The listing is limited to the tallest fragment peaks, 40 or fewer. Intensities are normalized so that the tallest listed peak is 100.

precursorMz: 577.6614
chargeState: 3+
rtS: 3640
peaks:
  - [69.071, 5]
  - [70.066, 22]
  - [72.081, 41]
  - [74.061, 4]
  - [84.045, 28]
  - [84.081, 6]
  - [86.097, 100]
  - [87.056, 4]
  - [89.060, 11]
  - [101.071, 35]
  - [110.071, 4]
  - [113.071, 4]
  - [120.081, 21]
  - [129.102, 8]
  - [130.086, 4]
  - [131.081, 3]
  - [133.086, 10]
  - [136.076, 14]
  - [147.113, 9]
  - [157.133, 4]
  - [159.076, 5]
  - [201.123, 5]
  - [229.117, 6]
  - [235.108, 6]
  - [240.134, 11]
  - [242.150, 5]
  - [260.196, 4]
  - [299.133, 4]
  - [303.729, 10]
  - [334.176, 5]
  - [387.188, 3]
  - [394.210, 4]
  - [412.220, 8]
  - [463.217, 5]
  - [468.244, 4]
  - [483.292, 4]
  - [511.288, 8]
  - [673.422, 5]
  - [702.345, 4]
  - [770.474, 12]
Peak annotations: immonium P 70.066; immonium V 72.081; y1^2+ 74.061; immonium E-H2O 84.045; immonium K-NH3 84.081; immonium L/I 86.097; immonium Q 101.071; y1-H2O 129.102; y1-NH3 130.086; a2 131.081; immonium Y 136.076; y1 147.113; b2 159.076; int TV 201.123; int VE 229.117; int YA 235.108; b3-H2O 240.134; int IQ 242.150; y2 260.196; int PGGS 299.133; int VYA 334.176; b4 387.188; int PGGSL 412.220; int EVYA 463.217; b5-H2O 468.244; int PGGSLV 511.288; y7 673.422; b7-H2O 702.345; y8 770.474
Peptide matches:
- GTVEVYAIQPGGSLVLK | probable
Formula: C79H131N19O24
Calculated mass: 1729.9614 Da
Precursor mass error: +0.5 ppm
Precursor neutral mass: 1729.962 Da

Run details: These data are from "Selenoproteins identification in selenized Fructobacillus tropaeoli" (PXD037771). Sample organism: Fructobacillus tropaeoli. Sample conditions: strain: CRL 2034; material: cell-free extract; medium: MRSf; time: 24 h growth; extract: size-exclusion chromatography selenium peak fraction, trypsin digest. The peptides result from digestion with trypsin. The fragmentation method was HCD, and the measurements were made on Q Exactive HF.